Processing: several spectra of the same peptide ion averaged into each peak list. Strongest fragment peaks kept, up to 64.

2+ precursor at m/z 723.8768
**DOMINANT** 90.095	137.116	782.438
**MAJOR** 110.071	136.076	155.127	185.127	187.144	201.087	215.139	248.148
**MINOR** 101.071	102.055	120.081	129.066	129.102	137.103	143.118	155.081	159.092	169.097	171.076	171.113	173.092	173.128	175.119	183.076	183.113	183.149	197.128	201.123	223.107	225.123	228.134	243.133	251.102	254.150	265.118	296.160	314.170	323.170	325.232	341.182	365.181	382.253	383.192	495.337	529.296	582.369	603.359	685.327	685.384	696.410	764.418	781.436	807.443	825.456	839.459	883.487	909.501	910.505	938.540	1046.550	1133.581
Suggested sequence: EALSYTPGVSVGTR[Label:13C(6)15N(4)]
Confidence: 0.99
Other possibilities: none found
PTMs: a heavy SILAC label on R14
Calculated mass: 1445.7390 Da
Protein match: Ferrichrome outer membrane transporter/phage receptor (fhuA, P06971)
Residues: 101-114
What each peak is:
102.055,a1
136.076,imm. Y
173.092,a2
183.076,b2-H2O
185.127,y1
201.087,b2
254.150,int. PGV
296.160,b3-H2O
314.170,b3
341.182,int. PGVS
383.192,b4-H2O
529.296,y5
685.384,y7
782.438,y8
883.487,y9
1046.550,y10
1133.581,y11

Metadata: Derived from Escherichia coli. How were the ions fragmented? By HCD.